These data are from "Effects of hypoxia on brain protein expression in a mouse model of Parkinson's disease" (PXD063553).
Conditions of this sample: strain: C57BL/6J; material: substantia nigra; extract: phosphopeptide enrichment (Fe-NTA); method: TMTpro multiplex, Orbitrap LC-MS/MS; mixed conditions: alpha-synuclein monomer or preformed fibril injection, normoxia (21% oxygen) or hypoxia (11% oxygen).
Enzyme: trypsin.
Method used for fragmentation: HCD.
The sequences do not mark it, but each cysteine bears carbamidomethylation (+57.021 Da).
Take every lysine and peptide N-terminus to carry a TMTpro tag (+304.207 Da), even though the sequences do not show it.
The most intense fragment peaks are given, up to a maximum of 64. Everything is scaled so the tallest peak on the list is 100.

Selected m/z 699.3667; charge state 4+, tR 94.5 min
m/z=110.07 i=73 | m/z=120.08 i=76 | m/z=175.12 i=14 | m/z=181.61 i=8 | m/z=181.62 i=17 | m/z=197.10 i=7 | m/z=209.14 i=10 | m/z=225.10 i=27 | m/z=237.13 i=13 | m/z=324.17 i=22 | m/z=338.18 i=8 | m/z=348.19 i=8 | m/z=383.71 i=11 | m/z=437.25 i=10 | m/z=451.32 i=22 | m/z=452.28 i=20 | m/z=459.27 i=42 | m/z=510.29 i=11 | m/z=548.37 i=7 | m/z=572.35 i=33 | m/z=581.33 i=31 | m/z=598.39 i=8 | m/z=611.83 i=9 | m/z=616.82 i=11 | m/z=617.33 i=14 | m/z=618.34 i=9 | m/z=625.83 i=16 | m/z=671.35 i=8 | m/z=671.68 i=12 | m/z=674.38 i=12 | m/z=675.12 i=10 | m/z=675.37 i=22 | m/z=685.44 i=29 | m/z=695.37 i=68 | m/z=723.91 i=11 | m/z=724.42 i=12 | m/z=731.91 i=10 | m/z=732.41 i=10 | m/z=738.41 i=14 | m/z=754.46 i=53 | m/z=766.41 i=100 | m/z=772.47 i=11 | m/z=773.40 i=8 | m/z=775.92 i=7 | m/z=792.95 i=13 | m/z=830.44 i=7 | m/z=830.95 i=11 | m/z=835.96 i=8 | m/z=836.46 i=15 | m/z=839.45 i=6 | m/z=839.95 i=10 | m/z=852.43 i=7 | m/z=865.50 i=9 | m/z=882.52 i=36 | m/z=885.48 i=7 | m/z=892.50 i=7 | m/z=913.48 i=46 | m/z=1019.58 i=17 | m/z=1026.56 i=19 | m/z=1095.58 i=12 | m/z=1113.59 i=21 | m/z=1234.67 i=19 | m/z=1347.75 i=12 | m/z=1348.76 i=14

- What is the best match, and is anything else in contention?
  FENAFLSHVISQHQS(+79.97)LLGNIR - almost certain, 99%

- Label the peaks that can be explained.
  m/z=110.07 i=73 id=imm. H | m/z=120.08 i=76 id=imm. F | m/z=175.12 i=14 id=y(1) | m/z=181.61 i=8 id=? | m/z=181.62 i=17 id=? | m/z=197.10 i=7 id=SH-CO internal | m/z=209.14 i=10 id=HV-CO internal | m/z=225.10 i=27 id=SH internal | m/z=237.13 i=13 id=HV internal | m/z=324.17 i=22 id=SHV internal | m/z=338.18 i=8 id=LSH internal | m/z=348.19 i=8 id=? | m/z=383.71 i=11 id=? | m/z=437.25 i=10 id=LSHV internal | m/z=451.32 i=22 id=? | m/z=452.28 i=20 id=b(1) | m/z=459.27 i=42 id=y(4) | m/z=510.29 i=11 id=y(9)-H3PO4^2 | m/z=548.37 i=7 id=? | m/z=572.35 i=33 id=y(5) | m/z=581.33 i=31 id=b(2) | m/z=598.39 i=8 id=? | m/z=611.83 i=9 id=? | m/z=616.82 i=11 id=b(8)-H2O^2 | m/z=617.33 i=14 id=b(8)-H2O^2 isotope | m/z=618.34 i=9 id=? | m/z=625.83 i=16 id=b(8)^2 | m/z=671.35 i=8 id=? | m/z=671.68 i=12 id=? | m/z=674.38 i=12 id=y(12)-H3PO4^2 | m/z=675.12 i=10 id=? | m/z=675.37 i=22 id=b(9)^2 | m/z=685.44 i=29 id=y(6) | m/z=695.37 i=68 id=b(3) | m/z=723.91 i=11 id=y(13)-H3PO4^2 | m/z=724.42 i=12 id=y(13)-H3PO4^2 isotope | m/z=731.91 i=10 id=b(10)^2 | m/z=732.41 i=10 id=b(10)^2 isotope | m/z=738.41 i=14 id=a(4) | m/z=754.46 i=53 id=y(7)-H3PO4 | m/z=766.41 i=100 id=b(4) | m/z=772.47 i=11 id=? | m/z=773.40 i=8 id=? | m/z=775.92 i=7 id=? | m/z=792.95 i=13 id=? | m/z=830.44 i=7 id=b(12)-H2O^2 | m/z=830.95 i=11 id=b(12)-H2O^2 isotope | m/z=835.96 i=8 id=y(15)-H3PO4^2 | m/z=836.46 i=15 id=y(15)-H3PO4^2 isotope | m/z=839.45 i=6 id=b(12)^2 | m/z=839.95 i=10 id=b(12)^2 isotope | m/z=852.43 i=7 id=y(7) | m/z=865.50 i=9 id=? | m/z=882.52 i=36 id=y(8)-H3PO4 | m/z=885.48 i=7 id=a(5) | m/z=892.50 i=7 id=y(16)-H3PO4^2 | m/z=913.48 i=46 id=b(5) | m/z=1019.58 i=17 id=y(9)-H3PO4 | m/z=1026.56 i=19 id=b(6) | m/z=1095.58 i=12 id=b(7)-H2O | m/z=1113.59 i=21 id=b(7) | m/z=1234.67 i=19 id=y(11)-H3PO4 | m/z=1347.75 i=12 id=y(12)-H3PO4 | m/z=1348.76 i=14 id=y(12)-H3PO4 isotope

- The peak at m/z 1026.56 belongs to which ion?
  m/z: 1026.56 | Ion: b(6) | Description: the first 6 residues (FENAFL), charge 1+

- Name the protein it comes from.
  ATP synthase F(1) complex subunit alpha, mitochondrial (Atp5f1a, Q03265), residues 507 to 527.

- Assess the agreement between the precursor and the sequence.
  The theoretical value, m/z 699.3645, yields a relative error of +3.2 ppm.

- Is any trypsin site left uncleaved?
  Missed cleavages: none.